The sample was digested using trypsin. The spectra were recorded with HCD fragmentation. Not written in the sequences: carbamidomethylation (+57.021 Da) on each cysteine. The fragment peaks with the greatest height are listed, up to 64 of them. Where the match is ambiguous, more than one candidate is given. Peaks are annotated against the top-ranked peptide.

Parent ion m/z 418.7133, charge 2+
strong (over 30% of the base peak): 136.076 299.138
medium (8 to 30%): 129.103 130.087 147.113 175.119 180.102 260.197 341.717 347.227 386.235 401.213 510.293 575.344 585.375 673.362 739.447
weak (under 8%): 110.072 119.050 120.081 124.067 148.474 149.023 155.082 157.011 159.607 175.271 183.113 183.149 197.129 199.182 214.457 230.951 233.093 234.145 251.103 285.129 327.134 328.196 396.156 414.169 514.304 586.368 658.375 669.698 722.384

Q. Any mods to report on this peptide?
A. No, nothing to report.

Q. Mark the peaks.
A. 129.10 y1-H2O | 130.09 y1-NH3 | 136.08 imm. Y | 147.11 y1 | 233.09 int(YS-H2O) | 251.10 int(YS) | 260.20 y2 | 299.14 a2 | 327.13 b2 | 347.23 y3 | 396.16 int(YYS-H2O) | 414.17 int(YYS) | 510.29 y4 | 673.36 y5

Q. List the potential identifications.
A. YYYSIK
Confidence in the match: 98%
Could also be: none

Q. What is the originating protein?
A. Laminin subunit alpha-1 (LAMA1, P25391), residues 257 to 262; it is shared, with other genes numbering 2.

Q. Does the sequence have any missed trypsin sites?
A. Zero.